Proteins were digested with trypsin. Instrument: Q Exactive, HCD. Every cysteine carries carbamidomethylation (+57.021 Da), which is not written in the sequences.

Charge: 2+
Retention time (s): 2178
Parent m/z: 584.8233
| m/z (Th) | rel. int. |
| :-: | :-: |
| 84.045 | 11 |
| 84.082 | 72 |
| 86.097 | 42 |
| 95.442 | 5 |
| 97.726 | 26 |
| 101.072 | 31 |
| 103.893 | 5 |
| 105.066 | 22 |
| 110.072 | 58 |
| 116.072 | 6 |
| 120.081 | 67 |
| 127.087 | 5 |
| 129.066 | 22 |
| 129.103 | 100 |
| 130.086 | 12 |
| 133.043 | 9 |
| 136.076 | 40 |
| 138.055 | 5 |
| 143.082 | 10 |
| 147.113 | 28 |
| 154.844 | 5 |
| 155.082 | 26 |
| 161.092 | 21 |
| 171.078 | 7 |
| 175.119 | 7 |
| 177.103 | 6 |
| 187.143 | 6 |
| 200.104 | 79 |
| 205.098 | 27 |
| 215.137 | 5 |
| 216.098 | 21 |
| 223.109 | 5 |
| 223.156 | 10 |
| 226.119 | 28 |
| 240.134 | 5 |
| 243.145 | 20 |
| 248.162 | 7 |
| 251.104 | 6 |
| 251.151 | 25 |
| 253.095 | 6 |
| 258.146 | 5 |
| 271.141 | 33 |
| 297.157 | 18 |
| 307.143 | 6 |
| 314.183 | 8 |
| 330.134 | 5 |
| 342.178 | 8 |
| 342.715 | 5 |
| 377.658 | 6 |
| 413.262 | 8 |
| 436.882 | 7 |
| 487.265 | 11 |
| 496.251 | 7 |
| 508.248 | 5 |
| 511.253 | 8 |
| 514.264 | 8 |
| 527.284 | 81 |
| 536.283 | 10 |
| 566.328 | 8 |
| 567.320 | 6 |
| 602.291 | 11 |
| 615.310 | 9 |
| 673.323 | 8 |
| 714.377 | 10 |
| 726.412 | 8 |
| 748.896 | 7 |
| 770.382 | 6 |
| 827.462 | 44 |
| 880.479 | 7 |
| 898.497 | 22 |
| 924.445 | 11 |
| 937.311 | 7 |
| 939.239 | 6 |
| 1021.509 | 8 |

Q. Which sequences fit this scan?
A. AGAAATAKPPTAAA
Probability correct: 0.99
Alternatives: none found

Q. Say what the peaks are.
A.
161.092,y2
527.284,y6
726.412,y8
827.462,y9
898.497,y10
129.066,b2
200.104,b3
271.141,b4
342.178,b5
514.264,b7
143.082,y2-H2O
496.251,b7-H2O
101.072,a2
243.145,a4
314.183,a5
84.082,immonium K-NH3